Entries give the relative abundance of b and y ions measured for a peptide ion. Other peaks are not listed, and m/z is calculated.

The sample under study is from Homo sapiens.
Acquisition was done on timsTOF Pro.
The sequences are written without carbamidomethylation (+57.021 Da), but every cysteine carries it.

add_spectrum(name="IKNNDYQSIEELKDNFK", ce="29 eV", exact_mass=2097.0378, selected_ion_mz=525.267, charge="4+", msms={262.13: (78, "y4++"), 382.72: (95, "y6++"), 408.22: (73, "y3"), 470.27: (73, "b4"), 511.76: (82, "y8++"), 523.25: (56, "y4"), 568.30: (44, "y9++"), 585.30: (86, "b5"), 611.82: (71, "y10++"), 651.35: (100, "y5"), 675.85: (70, "y11++"), 748.36: (47, "b6"), 764.43: (35, "y6"), 876.42: (30, "b7"), 893.47: (53, "y7"), 1022.52: (35, "y8")})

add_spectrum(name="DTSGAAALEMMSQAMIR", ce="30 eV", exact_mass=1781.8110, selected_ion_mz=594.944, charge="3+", msms={419.24: (58, "y3"), 490.28: (41, "y4"), 503.21: (14, "b6"), 574.25: (59, "b7"), 618.34: (54, "y5"), 687.33: (54, "b8"), 705.37: (100, "y6"), 816.37: (31, "b9"), 836.41: (53, "y7"), 947.41: (27, "b10"), 967.45: (42, "y8"), 1096.49: (24, "y9")})

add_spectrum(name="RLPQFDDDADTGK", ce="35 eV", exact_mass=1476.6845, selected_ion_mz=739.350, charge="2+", msms={270.19: (100, "b2"), 491.25: (68, "y5"), 495.30: (84, "b4"), 606.27: (76, "y6"), 642.37: (38, "b5"), 721.30: (69, "y7"), 872.43: (64, "b7"), 987.45: (46, "b8"), 1058.49: (100, "b9"), 1173.52: (69, "b10")})

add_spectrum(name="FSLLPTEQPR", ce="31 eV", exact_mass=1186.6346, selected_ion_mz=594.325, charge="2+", msms={235.11: (79, "b2"), 272.17: (23, "y2"), 348.19: (21, "b3"), 400.23: (22, "y3"), 461.28: (22, "b4"), 630.32: (39, "y5"), 727.37: (100, "y6"), 840.46: (31, "y7"), 953.54: (41, "y8"), 1040.57: (13, "y9")})

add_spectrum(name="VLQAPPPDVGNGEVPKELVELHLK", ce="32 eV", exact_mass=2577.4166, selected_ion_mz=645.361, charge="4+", msms={341.22: (36, "b3"), 397.26: (24, "y3"), 412.26: (100, "b4"), 509.31: (52, "b5"), 510.34: (23, "y4"), 603.37: (66, "y10++"), 606.36: (55, "b6"), 639.38: (56, "y5"), 652.90: (76, "y11++"), 717.42: (7, "y12++"), 738.45: (27, "y6"), 745.93: (54, "y13++"), 802.95: (45, "y14++"), 818.44: (45, "b8"), 831.46: (42, "y15++"), 851.53: (35, "y7"), 864.45: (37, "b17++"), 881.00: (70, "y16++"), 938.51: (70, "y17++"), 974.53: (27, "b10"), 980.58: (12, "y8"), 987.04: (27, "y18++"), 1035.57: (45, "y19++"), 1084.09: (45, "y20++"), 1205.73: (8, "y10"), 1604.90: (13, "y14")})

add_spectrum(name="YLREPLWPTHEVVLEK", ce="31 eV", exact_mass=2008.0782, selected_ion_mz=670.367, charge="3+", msms={276.16: (32, "y2"), 277.15: (40, "b2"), 281.65: (26, "b4++"), 330.18: (6, "b5++"), 386.72: (16, "b6++"), 389.24: (31, "y3"), 427.24: (87, "y7++"), 433.26: (14, "b3"), 479.76: (25, "b7++"), 488.31: (30, "y4"), 526.29: (71, "y9++"), 528.29: (30, "b8++"), 562.30: (26, "b4"), 578.81: (17, "b9++"), 587.38: (27, "y5"), 619.33: (19, "y10++"), 647.34: (17, "b10++"), 659.35: (11, "b5"), 711.86: (27, "b11++"), 716.42: (20, "y6"), 724.40: (23, "y12++"), 761.40: (21, "b12++"), 772.44: (100, "b6"), 810.93: (33, "b13++"), 853.48: (80, "y7"), 867.47: (30, "b14++"), 931.99: (15, "b15++"), 954.53: (29, "y8"), 958.51: (50, "b7"), 1051.58: (27, "y9"), 1156.61: (12, "b9")})

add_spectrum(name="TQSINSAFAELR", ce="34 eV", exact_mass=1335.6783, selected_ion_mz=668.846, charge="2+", msms={230.11: (88, "b2"), 288.20: (41, "y2"), 417.25: (73, "y3"), 488.28: (63, "y4"), 635.35: (63, "y5"), 706.39: (100, "y6"), 793.42: (89, "y7"), 907.46: (65, "y8"), 1020.55: (56, "y9"), 1107.58: (54, "y10")})

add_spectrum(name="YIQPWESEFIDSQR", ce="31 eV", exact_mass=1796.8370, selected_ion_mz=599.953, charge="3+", msms={277.15: (67, "b2"), 303.18: (40, "y2"), 390.21: (62, "y3"), 405.21: (65, "b3"), 502.27: (25, "b4"), 505.24: (100, "y4"), 618.32: (54, "y5"), 688.35: (40, "b5"), 765.39: (29, "y6"), 817.39: (33, "b6"), 894.43: (60, "y7"), 981.46: (28, "y8"), 1033.46: (21, "b8")})

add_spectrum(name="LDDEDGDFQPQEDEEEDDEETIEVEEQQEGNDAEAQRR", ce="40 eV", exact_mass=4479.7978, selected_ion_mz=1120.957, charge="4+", msms={459.28: (38, "y3"), 473.19: (54, "b4"), 508.75: (65, "y9++"), 530.32: (64, "y4"), 588.21: (41, "b5"), 637.30: (77, "y11++"), 645.24: (62, "b6"), 701.33: (82, "y12++"), 730.40: (53, "y6"), 760.26: (37, "b7"), 765.85: (45, "y13++"), 830.37: (43, "y14++"), 879.90: (62, "y15++"), 907.33: (89, "b8"), 944.42: (78, "y16++"), 1000.97: (60, "y17++"), 1035.39: (100, "b9"), 1051.49: (65, "y18++"), 1238.05: (20, "y21++"), 1260.50: (8, "b11"), 1273.59: (49, "y11"), 1360.08: (45, "y23++"), 1611.16: (8, "y27++"), 1675.19: (89, "y28++")})

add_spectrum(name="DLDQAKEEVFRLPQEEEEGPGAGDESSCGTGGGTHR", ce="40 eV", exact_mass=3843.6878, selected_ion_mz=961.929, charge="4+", msms={312.18: (51, "y2"), 451.70: (35, "y9++"), 472.20: (33, "b4"), 495.21: (28, "y10++"), 527.27: (37, "y5"), 538.73: (57, "y11++"), 543.24: (31, "b5"), 584.29: (20, "y6"), 603.25: (6, "y12++"), 671.34: (34, "b6"), 685.34: (44, "y7"), 724.79: (55, "y15++"), 742.36: (69, "y8"), 800.38: (16, "b7"), 830.34: (100, "y18++"), 902.39: (55, "y9"), 964.47: (42, "b16++"), 1076.45: (44, "y11"), 1093.52: (70, "b18++"), 1122.03: (40, "b19++"), 1199.06: (46, "b21++"), 1234.58: (41, "b22++"), 1320.61: (5, "b24++")})

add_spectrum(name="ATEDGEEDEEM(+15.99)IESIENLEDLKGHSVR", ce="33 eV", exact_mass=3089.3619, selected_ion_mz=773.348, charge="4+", msms={361.22: (77, "y3"), 398.74: (33, "y7++"), 417.16: (55, "b4"), 474.18: (73, "b5"), 498.28: (30, "y4"), 520.78: (69, "y9++"), 555.30: (84, "y5"), 577.32: (100, "y10++"), 603.23: (74, "b6"), 634.34: (80, "y11++"), 683.39: (36, "y6"), 698.86: (88, "y12++"), 732.27: (53, "b7"), 755.40: (54, "y13++"), 796.48: (87, "y7"), 798.92: (73, "y14++"), 847.30: (25, "b8"), 863.44: (78, "y15++"), 911.51: (17, "y8"), 919.98: (53, "y16++"), 976.34: (46, "b9"), 993.50: (58, "y17++"), 1040.55: (40, "y9"), 1105.38: (67, "b10"), 1252.42: (35, "b11"), 1396.72: (42, "y12"), 1494.54: (52, "b13"), 1596.83: (7, "y14")})